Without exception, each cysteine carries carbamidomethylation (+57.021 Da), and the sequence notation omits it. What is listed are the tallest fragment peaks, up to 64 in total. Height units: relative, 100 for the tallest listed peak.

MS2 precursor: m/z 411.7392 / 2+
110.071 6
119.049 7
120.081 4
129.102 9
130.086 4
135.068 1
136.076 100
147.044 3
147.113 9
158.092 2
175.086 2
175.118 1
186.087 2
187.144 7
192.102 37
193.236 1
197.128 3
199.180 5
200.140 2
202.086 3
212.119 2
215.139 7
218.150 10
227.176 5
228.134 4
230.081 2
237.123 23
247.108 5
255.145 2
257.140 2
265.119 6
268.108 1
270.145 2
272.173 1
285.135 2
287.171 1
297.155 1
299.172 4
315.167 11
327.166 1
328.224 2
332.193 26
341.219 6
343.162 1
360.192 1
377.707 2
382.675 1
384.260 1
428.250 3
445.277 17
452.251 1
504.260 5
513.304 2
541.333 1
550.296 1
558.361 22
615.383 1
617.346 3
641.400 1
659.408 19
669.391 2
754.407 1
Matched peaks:
136.08  immonium Y
332.19  y(3)
237.12  a(2)
558.36  y(5)
659.41  y(6)
445.28  y(4)
315.17  y(3)-NH3
218.15  y(2)
129.10  y(1)-H2O
147.11  y(1)
215.14  int TL
187.14  int TL-CO
265.12  b(2)
341.22  int LIN
227.18  int LI
199.18  int LI-CO
247.11  b(2)-H2O
228.13  int IN
130.09  y(1)-NH3
299.17  int INA
428.25  y(4)-NH3
197.13  int TL-H2O
158.09  int NA-CO
186.09  int NA
200.14  y(2)-H2O
328.22  int TLI
360.19  b(3)-H2O
641.40  y(6)-H2O
541.33  y(5)-NH3
Peptide call: YTLINAK (99%)
Modified residues: none
Molecular formula: C38H63N9O11
Calculated mass: 821.4647 Da
Intensity explained: 75%
Bonds covered: 6 of 6
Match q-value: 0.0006
From protein: Complement C3 (C3, Q2UVX4)
Location: 533-539

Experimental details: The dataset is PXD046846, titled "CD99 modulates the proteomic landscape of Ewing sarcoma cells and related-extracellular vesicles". Sample source (organism): Homo sapiens. Sample details: strain: TC-71; material: extracellular vesicles from cell culture medium; health: Ewing sarcoma; medium: IMDM with 10% vesicle-depleted fetal bovine serum; time: 24 h conditioning; extract: RIPA lysate, tryptic digest. Digestion: trypsin. Measured on Q Exactive.